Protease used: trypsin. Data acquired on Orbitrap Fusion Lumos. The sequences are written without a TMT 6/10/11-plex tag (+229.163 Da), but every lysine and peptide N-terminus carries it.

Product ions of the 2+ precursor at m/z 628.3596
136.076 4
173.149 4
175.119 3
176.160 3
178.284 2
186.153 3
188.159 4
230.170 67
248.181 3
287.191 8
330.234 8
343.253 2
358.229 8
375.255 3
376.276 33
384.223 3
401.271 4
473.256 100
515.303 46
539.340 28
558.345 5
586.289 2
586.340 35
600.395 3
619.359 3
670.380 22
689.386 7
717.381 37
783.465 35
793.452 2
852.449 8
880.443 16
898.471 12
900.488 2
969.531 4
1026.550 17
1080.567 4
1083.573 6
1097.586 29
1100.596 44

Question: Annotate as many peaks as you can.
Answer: [(136.076, "immonium Y"), (230.170, "cleaved tag"), (287.191, "b1"), (330.234, "a2"), (358.229, "b2"), (376.276, "y1"), (473.256, "b3"), (539.340, "y2"), (558.345, "a4"), (586.340, "b4"), (619.359, "precursor-H2O++"), (670.380, "y3"), (689.386, "a5"), (717.381, "b5"), (783.465, "y4"), (852.449, "a6"), (880.443, "b6"), (969.531, "y6")]

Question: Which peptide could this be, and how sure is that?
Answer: GADIMYK
Chance of being right: 0.99
Other contenders: none

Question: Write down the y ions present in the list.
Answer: y1, y2, y3, y4 and y6.

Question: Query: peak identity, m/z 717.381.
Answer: m/z 717.381 is labelled b5, which refers to the first 5 residues (GADIM), charge 1+.